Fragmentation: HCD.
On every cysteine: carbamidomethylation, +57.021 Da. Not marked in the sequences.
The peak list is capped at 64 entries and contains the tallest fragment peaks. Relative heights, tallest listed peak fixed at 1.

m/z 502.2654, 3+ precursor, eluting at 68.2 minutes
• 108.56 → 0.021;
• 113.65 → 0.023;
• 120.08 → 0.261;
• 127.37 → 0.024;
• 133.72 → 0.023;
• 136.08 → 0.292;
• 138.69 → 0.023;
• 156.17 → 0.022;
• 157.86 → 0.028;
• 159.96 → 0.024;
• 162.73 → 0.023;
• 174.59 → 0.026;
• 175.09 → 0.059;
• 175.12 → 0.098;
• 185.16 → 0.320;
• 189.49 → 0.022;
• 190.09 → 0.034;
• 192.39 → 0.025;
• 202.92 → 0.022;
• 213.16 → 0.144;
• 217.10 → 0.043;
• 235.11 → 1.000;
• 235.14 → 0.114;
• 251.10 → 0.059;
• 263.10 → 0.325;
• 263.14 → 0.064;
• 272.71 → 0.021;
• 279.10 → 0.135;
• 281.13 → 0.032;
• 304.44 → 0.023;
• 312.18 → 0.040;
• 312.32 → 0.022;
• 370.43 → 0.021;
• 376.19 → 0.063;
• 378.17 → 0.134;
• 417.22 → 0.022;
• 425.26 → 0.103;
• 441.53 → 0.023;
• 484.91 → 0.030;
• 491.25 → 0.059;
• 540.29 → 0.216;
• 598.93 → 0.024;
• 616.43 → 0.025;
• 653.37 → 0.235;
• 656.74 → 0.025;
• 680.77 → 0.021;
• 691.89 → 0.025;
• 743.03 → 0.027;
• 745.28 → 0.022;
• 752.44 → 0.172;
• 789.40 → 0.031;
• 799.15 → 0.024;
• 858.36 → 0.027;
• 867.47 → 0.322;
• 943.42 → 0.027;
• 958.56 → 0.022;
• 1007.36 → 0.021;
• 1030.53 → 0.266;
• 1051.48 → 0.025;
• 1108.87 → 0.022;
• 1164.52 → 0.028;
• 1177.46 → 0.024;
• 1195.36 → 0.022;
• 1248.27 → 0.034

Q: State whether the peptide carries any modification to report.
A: No, nothing to report.

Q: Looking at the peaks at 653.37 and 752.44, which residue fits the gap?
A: Gap: 99.07 | Match: valine (V) | Residue mass: 99.07

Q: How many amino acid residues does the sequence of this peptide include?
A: It contains 12 residues.

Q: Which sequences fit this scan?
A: DFLVYDVLDLHR (confidence 99%)

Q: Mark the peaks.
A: {"imm F": 120.08, "imm Y": 136.08, "y1": 175.12, "int. LV-CO": 185.16, "int. LV": 213.16, "a2": 235.11, "int. VY-CO": 235.14, "int. YD-CO": 251.10, "b2": 263.10, "int. VY": 263.14, "int. YD": 279.10, "y2": 312.18, "b3": 376.19, "int. VYD": 378.17, "y3": 425.26, "int. LVYD": 491.25, "y4": 540.29, "y5": 653.37, "y6": 752.44, "y7": 867.47, "y8": 1030.53}

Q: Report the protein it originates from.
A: Glutathione S-transferase Mu 1 (GSTM1, P09488), residues 157 to 168.

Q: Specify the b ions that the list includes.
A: b2 and b3.